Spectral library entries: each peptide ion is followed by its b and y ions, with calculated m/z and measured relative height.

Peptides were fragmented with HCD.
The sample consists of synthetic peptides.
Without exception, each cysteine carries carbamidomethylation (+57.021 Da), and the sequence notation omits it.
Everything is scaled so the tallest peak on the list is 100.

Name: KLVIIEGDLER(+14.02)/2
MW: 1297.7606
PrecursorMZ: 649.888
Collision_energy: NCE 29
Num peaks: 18
189.135 11 y1
242.186 17 b2
341.255 32 b3
423.222 2 y7++
431.261 16 y3
454.339 33 b4
546.288 4 y4
567.423 19 b5
603.310 36 y5
696.465 10 b6
732.352 61 y6
845.436 97 y7
868.514 6 b8
958.520 98 y8
981.598 2 b9
1057.589 100 y9
1110.641 4 b10
1170.673 40 y10

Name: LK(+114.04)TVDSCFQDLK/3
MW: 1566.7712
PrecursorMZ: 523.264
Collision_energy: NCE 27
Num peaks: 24
147.113 12 y1
260.197 23 y2
325.679 10 y5++
336.190 9 b5++
356.229 11 b2
375.224 17 y3
379.706 14 b6++
405.694 12 y6++
449.210 7 y7++
457.277 8 b3
459.721 2 b7++
503.282 35 y4
506.724 1 y8++
556.345 12 b4
650.351 100 y5
654.798 1 b10++
671.372 26 b5
727.851 4 y11++
758.404 17 b6
810.381 20 y6
897.413 13 y7
918.435 11 b7
1012.440 8 y8
1065.503 2 b8

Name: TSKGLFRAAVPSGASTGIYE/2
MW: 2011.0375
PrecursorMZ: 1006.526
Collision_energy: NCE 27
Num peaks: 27
148.060 2 y1
311.124 23 y2
374.203 2 b4
582.277 3 y5
669.309 4 y6
672.375 7 b14++
715.891 6 b15++
766.415 9 b16++
790.457 3 b7
794.926 42 b17++
797.368 3 y8
819.928 3 y16++
851.468 56 b18++
861.494 2 b8
912.486 3 y18++
932.531 12 b9
932.999 27 b19++
981.452 60 y10
1031.600 100 b10
1080.521 6 y11
1215.684 3 b12
1272.706 4 b13
1343.743 8 b14
1378.696 2 y14
1430.775 4 b15
1588.844 3 b17
1701.928 3 b18

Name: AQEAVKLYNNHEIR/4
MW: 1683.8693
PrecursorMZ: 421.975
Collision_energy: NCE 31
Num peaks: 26
175.119 35 y1
200.103 49 b2
277.656 44 y4++
288.203 72 y2
329.146 12 b3
334.677 14 y5++
391.699 26 y6++
396.216 23 y9+++
400.183 5 b4
417.246 70 y3
429.239 19 y10+++
452.918 33 y11+++
473.230 84 y7++
495.932 37 y12+++
499.251 2 b5
529.773 100 y8++
538.618 5 y13+++
554.305 37 y4
593.820 98 y9++
643.354 19 y10++
668.347 21 y5
678.873 19 y11++
743.394 5 y12++
782.390 23 y6
945.454 19 y7
1058.538 12 y8

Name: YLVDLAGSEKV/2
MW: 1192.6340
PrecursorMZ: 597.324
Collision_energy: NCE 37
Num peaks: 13
246.181 64 y2
277.155 100 b2
375.224 14 y3
376.223 6 b3
462.256 23 y4
491.250 13 b4
519.277 51 y5
590.314 48 y6
703.398 43 y7
818.425 66 y8
819.425 20 b8
917.494 72 y9
1030.578 12 y10

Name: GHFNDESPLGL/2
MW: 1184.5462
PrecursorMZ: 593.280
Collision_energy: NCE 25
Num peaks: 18
132.102 20 y1
189.123 82 y2
195.088 4 b2
302.207 5 y3
342.156 3 b3
394.154 4 b7++
399.260 68 y4
442.680 45 b8++
456.199 3 b4
486.292 11 y5
499.222 15 b9++
527.733 30 b10++
571.226 7 b5
700.269 19 b6
787.301 100 b7
884.353 4 b8
997.437 91 b9
1054.459 33 b10

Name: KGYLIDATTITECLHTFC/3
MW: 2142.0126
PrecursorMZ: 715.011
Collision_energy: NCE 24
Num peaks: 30
179.048 100 y1
326.117 11 y2
381.213 2 b7++
419.173 7 y6++
427.165 4 y3
482.261 7 b9++
483.694 9 y7++
534.218 33 y8++
538.803 4 b10++
564.224 22 y4
575.355 9 b5
589.327 37 b11++
590.760 11 y9++
677.308 17 y5
690.382 7 b6
733.863 2 b13++
761.419 9 b7
837.338 41 y6
858.935 9 b15++
862.467 15 b8
909.459 17 b16++
963.515 65 b9
966.381 48 y7
982.993 33 b17++
1067.428 96 y8
1076.599 30 b10
1177.646 4 b11
1180.513 11 y9
1281.560 4 y10
1306.689 4 b12